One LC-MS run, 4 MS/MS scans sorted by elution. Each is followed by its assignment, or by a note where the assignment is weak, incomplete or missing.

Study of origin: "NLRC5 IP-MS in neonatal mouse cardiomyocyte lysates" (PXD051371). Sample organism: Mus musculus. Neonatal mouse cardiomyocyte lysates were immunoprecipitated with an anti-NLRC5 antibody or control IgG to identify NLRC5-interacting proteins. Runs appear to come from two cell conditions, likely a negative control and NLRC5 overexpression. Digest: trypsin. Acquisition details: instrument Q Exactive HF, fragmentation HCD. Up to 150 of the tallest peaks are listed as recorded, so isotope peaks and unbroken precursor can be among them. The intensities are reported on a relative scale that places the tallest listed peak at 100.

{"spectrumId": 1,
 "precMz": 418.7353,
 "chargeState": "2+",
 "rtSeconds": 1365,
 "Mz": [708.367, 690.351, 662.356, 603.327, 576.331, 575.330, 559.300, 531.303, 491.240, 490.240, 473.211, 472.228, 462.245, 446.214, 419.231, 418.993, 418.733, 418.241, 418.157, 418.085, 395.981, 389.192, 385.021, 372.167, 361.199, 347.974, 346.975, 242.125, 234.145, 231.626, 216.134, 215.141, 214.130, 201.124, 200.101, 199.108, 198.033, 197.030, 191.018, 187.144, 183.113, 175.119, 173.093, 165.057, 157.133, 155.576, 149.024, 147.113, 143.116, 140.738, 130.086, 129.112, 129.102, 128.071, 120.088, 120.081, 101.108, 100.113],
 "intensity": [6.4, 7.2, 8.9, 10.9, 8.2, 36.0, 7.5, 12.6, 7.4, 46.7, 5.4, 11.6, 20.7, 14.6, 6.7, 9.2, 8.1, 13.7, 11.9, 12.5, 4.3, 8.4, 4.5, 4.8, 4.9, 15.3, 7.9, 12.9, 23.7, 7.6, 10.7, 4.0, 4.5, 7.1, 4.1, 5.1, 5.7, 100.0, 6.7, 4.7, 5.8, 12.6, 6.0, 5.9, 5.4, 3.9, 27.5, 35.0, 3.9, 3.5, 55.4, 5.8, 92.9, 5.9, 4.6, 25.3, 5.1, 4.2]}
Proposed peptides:
* (fo)-GRFTISK [likely]
* EGRFISK [unlikely]
More than one peptide fits the precursor and some of the fragments.
Fragment annotation under the best match:
| m/z | ion |
|---|---|
| 129.102 | y1-H2O |
| 130.086 | y1-NH3 |
| 490.240 | b4 |
| 575.330 | a5 |
| 147.113 | y1 |
| 120.081 | Imm-F |
| 234.145 | y2 |
| 462.245 | a4 |
| 242.125 | b2 |
| 472.228 | b4-H2O |
| 603.327 | b5 |
| 216.134 | y2-H2O |
| 389.192 | b3 |
| 576.331 | a5 13C |
| 418.733 | precursor 2+ |
| 491.240 | b4 13C |
| 690.351 | b6 |
| 129.112 | Imm-R |
| 473.211 | b4-NH3 |
| 101.108 | Imm-K |
| 361.199 | a3 |
| 372.167 | b3-NH3 |
| 214.130 | a2 |

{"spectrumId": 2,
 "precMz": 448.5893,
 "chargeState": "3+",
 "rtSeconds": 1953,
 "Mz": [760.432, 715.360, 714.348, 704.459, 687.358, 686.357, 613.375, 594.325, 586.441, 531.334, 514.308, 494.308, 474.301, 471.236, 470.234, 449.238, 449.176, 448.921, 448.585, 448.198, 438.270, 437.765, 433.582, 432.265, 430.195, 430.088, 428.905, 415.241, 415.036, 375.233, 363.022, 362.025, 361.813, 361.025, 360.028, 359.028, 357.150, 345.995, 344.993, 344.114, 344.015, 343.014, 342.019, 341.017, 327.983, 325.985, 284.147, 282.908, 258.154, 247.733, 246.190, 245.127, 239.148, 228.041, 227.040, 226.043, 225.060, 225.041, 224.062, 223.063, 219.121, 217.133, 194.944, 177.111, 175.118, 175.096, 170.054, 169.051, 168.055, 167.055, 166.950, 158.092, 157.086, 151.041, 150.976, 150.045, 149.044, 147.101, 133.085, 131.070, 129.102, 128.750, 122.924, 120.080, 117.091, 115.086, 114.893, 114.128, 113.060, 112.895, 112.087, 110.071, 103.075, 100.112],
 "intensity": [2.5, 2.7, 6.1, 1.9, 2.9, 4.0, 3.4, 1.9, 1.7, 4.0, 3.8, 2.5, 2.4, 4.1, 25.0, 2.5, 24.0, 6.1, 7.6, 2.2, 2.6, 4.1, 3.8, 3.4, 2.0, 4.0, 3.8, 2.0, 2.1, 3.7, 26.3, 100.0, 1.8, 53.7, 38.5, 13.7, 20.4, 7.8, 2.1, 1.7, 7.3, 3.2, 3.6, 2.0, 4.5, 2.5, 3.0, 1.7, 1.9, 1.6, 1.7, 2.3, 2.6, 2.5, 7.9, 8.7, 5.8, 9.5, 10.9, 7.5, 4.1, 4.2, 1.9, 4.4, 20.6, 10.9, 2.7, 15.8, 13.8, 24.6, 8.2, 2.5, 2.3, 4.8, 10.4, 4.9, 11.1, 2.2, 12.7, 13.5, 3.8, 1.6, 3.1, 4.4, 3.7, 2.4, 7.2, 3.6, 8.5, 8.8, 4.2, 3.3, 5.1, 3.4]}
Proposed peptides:
* (fo)-RGDLPFVVTRR [possible]
Fragment annotation:
| m/z | ion |
|---|---|
| 470.234 | b4 |
| 175.118 | y1 |
| 357.150 | b3 |
| 448.585 | precursor 3+ |
| 714.348 | b6 |
| 448.921 | precursor 3+ 13C |
| 120.080 | Imm-F |
| 112.087 | Imm-R-NH3 |
| 437.765 | y7 2+ |
| 471.236 | b4 13C |
| 531.334 | y4 |
| 686.357 | a6 |
| 514.308 | y4-NH3 |
| 613.375 | y5-NH3 |
| 432.265 | y3 |
| 284.147 | b5 2+ |
| 687.358 | a6 13C |
| 438.270 | y7 2+ 13C |
| 494.308 | y8 2+ |
| 158.092 | y1-NH3 |
| 415.241 | y3-NH3 |

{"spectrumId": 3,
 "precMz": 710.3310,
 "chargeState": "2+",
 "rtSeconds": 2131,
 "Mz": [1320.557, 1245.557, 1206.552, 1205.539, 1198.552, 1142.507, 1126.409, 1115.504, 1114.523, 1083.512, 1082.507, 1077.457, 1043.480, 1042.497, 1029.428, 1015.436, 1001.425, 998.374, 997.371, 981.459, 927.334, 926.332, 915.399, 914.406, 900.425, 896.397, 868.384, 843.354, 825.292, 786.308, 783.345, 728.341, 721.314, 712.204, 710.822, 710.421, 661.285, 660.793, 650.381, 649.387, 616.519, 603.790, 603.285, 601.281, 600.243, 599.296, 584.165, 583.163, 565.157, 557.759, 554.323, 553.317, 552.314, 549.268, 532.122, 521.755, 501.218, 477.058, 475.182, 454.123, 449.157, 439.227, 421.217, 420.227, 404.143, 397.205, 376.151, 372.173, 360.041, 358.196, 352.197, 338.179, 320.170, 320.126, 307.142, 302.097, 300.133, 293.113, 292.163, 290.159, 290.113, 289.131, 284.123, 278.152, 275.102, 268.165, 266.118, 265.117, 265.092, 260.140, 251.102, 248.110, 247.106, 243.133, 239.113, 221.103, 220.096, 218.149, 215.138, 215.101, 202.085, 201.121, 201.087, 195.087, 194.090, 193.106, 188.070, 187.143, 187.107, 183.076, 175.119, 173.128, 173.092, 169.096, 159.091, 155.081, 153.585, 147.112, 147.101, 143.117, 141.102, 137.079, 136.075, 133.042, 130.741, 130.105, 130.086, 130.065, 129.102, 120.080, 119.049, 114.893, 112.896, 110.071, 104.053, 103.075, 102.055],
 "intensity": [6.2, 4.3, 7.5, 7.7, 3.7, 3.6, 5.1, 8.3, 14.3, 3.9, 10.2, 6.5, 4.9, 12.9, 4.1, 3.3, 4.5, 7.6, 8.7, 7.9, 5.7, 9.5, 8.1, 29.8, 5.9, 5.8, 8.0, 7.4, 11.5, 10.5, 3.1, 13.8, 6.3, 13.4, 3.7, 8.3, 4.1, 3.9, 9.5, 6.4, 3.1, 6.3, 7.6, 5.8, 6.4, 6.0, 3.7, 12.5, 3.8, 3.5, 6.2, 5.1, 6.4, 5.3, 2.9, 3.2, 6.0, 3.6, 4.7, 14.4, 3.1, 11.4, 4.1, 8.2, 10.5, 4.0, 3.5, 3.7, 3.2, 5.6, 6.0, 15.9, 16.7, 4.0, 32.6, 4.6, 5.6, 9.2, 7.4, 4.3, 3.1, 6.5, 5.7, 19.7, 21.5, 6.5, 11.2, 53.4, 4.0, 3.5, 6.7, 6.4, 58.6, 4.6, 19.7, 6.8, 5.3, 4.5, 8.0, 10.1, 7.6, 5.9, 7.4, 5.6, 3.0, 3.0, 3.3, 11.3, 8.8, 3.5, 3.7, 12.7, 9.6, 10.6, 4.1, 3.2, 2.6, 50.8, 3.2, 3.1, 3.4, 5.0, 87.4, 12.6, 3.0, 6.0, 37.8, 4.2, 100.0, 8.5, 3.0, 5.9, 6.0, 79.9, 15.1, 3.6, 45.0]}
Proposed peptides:
* VDYKADEWLMK with a sodium ion in place of a proton (+21.982 Da) (unlocalised) [probable]
Fragment annotation:
| m/z | ion |
|---|---|
| 129.102 | y1-H2O |
| 136.075 | Imm-Y |
| 147.112 | y1 |
| 130.086 | y1-NH3 |
| 914.406 | y7 |
| 278.152 | y2 |
| 104.053 | Imm-M |
| 728.341 | y5 |
| 1042.497 | y8 |
| 215.101 | b2 |
| 187.107 | a2 |
| 1205.539 | y9 |
| 603.285 | y9 2+ |
| 1206.552 | y9 13C |
| 843.354 | b7 |
| 603.790 | y9 2+ 13C |
| 130.105 | y1-H2O 13C |
| 896.397 | y7-H2O |
| 137.079 | Imm-Y 13C |
| 1001.425 | a8 |
| 159.091 | Imm-W |
| 1029.428 | b8 |
| 660.793 | y10 2+ |
| 1142.507 | b9 |
| 260.140 | y2-H2O |
| 521.755 | y8 2+ |

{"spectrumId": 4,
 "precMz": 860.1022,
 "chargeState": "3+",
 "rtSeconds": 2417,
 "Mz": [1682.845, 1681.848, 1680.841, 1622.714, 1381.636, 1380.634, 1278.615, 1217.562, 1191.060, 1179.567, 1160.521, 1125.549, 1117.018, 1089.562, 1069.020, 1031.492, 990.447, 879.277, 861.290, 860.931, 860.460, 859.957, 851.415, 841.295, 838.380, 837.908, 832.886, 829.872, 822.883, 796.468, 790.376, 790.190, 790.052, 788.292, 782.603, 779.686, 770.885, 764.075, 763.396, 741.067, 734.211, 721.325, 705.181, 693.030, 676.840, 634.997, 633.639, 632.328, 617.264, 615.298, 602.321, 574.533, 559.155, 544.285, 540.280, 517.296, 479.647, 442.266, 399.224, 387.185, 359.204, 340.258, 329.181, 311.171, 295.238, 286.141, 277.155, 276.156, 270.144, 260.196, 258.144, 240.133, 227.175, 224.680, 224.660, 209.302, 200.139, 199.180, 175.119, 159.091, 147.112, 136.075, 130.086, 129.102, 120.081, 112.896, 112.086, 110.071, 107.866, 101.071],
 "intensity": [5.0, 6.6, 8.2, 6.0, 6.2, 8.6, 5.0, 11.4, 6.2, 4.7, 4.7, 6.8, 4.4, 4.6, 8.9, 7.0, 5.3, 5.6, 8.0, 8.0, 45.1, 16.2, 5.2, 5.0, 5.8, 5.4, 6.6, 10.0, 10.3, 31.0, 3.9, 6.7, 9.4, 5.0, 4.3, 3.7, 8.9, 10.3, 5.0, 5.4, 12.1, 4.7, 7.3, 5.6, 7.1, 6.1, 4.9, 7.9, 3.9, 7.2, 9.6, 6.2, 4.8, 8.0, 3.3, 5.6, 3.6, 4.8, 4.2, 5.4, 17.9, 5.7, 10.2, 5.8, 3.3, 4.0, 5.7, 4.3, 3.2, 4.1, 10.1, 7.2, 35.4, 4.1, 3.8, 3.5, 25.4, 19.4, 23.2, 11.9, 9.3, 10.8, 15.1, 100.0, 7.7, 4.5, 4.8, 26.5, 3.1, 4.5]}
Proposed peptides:
* AKELWQSIHNLEAEKFDLQEK + a sodium ion in place of a proton (+21.982 Da) (site open) [possible]
Fragment annotation:
| m/z | ion |
|---|---|
| 129.102 | y1-H2O |
| 110.071 | Imm-H |
| 200.139 | b2 |
| 130.086 | y1-NH3 |
| 159.091 | Imm-W |
| 329.181 | b3 |
| 258.144 | y2-H2O |
| 147.112 | y1 |
| 1069.020 | y17 2+ |
| 632.328 | y5 |
| 120.081 | Imm-F |
| 615.298 | y5-NH3 |
| 1031.492 | b17 2+ |
| 1125.549 | y18 2+ |
| 311.171 | b3-H2O |
| 517.296 | y4 |
| 387.185 | y3-NH3 |
| 442.266 | b4 |
| 1089.562 | y9-H2O |
| 101.071 | Imm-Q |
| 276.156 | y2 |